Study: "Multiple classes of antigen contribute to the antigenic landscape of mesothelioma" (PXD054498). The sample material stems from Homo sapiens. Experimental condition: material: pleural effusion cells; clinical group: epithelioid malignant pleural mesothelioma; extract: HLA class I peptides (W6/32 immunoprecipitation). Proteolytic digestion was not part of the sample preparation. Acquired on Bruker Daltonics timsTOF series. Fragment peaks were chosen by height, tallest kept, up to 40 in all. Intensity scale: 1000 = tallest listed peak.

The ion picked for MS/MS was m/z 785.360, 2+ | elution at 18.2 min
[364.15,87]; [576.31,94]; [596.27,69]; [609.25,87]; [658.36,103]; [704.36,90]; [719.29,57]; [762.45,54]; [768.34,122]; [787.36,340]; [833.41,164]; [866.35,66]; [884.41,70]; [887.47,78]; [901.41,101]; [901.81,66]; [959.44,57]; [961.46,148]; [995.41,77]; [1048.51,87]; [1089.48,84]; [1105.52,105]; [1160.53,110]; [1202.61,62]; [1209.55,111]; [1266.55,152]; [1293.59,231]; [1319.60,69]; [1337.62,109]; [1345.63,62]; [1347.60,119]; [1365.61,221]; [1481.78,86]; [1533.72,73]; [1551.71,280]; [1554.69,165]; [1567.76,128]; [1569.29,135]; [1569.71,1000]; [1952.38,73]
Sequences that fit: {"FESTGSQEQKSGVW": "99%"}
Theoretical neutral mass: 1568.7107 Da; Share of listed intensity explained: 54%; Bond coverage: 10 of 13; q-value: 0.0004; Protein: Phospholipid scramblase 1 (PLSCR1, O15162); Position in protein: 305-318; Measured neutral mass: 1568.705 Da
What each peak is:
  1569.71 precursor
  1293.59 y12
  1365.61 b13
  833.41 y7
  1266.55 b12
  961.46 y8
  1347.60 b13-H2O
  1337.62 a13
  1105.52 y10
  576.31 y5
  704.36 y6
  609.25 b6
  364.15 b3
  1048.51 y9
  596.27 b11-H2O^2
  866.35 b8
  719.29 b7-H2O